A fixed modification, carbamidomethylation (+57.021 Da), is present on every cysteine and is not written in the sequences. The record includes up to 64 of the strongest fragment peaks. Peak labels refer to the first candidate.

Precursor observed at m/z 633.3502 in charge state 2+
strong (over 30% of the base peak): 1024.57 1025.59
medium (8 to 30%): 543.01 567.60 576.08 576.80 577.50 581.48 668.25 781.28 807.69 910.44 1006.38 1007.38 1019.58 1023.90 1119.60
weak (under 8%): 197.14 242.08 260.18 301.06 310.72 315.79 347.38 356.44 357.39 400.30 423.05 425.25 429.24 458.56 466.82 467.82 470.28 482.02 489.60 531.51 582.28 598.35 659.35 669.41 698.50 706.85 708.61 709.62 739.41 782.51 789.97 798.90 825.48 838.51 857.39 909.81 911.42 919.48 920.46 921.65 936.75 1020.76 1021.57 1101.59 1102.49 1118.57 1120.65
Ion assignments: 260.18 is y2 +IK | 423.05 is y3 +Y | 668.25 is y5 +NM | 781.28 is y6 +I | 910.44 is y7 +E | 1024.57 is y8 +N | 576.80 is y9 2+ +K | 598.35 is b5 | 1006.38 is b8 +NMY | 1119.60 is b9 +I | 581.48 is b5-NH3 | 825.48 is b7-H2O | 1101.59 is b9-H2O | 1102.49 is b9-NH3 | 669.41 is y5 iso1 | 911.42 is y7 iso1 | 1007.38 is b8 iso1 | 1025.59 is y8 iso1 | 1120.65 is b9 iso1
Interpretation: IKNEINMYIK [confident, 99%]
Formula: C57H96N14O16S
Explained intensity: 57%
Bonds covered: 8 of 9
Organism: Bacillus subtilis

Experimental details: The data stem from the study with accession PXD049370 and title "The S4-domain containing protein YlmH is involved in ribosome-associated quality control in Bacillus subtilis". The sample was prepared from Bacillus subtilis subsp. subtilis str. 168. Sample details: strain: 168; material: cells; medium: LB; extract: anti-FLAG affinity pull-down, in-gel tryptic digest. The protease here was trypsin. Which instrument? Q Exactive Plus. The fragment scans are low resolution (about ±0.5 m/z).